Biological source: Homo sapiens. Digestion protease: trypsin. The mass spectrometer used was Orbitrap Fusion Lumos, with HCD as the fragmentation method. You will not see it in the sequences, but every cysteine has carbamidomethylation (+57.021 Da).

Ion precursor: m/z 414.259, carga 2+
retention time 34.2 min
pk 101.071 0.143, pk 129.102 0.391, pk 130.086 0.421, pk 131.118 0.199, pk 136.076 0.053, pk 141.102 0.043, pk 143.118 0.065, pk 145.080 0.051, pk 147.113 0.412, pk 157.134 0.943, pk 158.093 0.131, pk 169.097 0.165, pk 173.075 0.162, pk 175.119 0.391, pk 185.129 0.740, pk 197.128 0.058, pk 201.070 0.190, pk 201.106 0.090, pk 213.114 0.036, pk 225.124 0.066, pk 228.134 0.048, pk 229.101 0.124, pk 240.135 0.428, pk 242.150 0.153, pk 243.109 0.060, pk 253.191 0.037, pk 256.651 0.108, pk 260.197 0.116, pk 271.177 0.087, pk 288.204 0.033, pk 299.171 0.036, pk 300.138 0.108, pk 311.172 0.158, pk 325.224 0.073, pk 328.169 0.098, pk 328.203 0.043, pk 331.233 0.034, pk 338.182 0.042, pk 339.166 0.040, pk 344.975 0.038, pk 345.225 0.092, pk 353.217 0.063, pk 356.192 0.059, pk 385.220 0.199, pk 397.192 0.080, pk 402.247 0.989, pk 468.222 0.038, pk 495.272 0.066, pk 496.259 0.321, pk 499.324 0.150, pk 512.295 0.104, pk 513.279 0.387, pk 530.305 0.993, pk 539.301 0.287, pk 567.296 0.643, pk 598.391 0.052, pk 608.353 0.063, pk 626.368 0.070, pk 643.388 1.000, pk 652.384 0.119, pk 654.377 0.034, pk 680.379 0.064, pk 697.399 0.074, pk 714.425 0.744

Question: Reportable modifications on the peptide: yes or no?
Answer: No modification to report.

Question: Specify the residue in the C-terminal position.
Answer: Arginine, symbol R.

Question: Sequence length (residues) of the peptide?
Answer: Residues: 8.

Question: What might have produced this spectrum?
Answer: LALQGGIR
Assignment confidence: 99%

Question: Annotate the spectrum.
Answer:
imm Q: 101.071
a2: 157.134
y1-NH3: 158.093
y1: 175.119
b2: 185.129
internal-GGI: 228.134
internal-LQ: 242.150
internal-QGG: 243.109
y2-NH3: 271.177
y2: 288.204
internal-LQG: 299.171
y3: 345.225
internal-LQGG: 356.192
y4-NH3: 385.220
y4: 402.247
y5-NH3: 513.279
y5: 530.305
y6-NH3: 626.368
y6: 643.388
y7-NH3: 697.399
y7: 714.425

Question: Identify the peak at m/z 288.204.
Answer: The m/z 288.204 peak is y2, meaning the last 2 residues (IR), charge 1+.

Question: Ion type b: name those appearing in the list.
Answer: b2.

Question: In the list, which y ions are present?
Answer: y1, y2, y3, y4, y5, y6 and y7.

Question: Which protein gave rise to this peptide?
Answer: Protein Niban 3 (NIBAN3, Q86XR2), residues 218 to 225.